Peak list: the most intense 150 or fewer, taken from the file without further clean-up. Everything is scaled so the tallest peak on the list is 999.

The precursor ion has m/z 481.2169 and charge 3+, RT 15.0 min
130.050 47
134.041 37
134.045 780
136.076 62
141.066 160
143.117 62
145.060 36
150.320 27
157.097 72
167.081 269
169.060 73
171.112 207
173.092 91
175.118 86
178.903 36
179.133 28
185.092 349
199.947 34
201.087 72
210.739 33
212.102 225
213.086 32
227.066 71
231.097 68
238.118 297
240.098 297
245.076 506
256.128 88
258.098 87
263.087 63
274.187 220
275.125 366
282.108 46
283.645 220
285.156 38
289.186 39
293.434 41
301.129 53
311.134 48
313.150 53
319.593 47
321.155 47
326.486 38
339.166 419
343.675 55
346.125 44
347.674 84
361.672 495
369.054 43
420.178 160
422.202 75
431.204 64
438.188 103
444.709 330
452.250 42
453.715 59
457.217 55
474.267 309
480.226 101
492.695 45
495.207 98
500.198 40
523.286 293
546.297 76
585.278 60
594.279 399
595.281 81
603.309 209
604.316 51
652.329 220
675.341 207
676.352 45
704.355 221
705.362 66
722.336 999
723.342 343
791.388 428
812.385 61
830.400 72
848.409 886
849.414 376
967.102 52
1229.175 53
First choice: HHYGVQPSATTED - confident, 99%
Chemical formula: C61H88N18O23; Calculated mass: 1440.6270 Da; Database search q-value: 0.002; Protein match: Uncharacterized protein (THSYN_28855, A0A2K8UG91); Residues: 394-406; Species: Candidatus Thiodictyon; Peptide ends: one end was not made by the enzyme
Peak identities:
y1+ 134.045
y2+ 263.087
b2+ 275.125
b3+ 438.188
b4+ 495.207
b5+ 594.279
b6+ 722.336
b6++ 361.672
b8++ 453.715
y2-H2O+ 245.076
y3-H2O+ 346.125
b3-H2O+ 420.178
b8-H2O++ 444.709
PSA-H2O internal 238.118
PSA internal 256.128
GVQ internal 285.156
QPS internal 313.150
HYGV internal 457.217
immonium Y 136.076
b5+ 13C 595.281
b6+ 13C 723.342

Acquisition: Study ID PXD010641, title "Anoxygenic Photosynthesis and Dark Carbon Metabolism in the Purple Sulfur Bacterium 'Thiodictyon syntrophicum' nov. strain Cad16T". Sample species: Candidatus Thiodictyon syntrophicum str. Cad16. Conditions of this sample: strain: Cad16T; genome: GCA_002813775.1; material: cells from in situ dialysis bag culture; medium: autotrophic Pfennig's medium II; setting: Lake Cadagno chemocline, in situ. The proteins underwent trypsin digestion. The peptide ions were fragmented by HCD; the mass spectrometer was Q Exactive.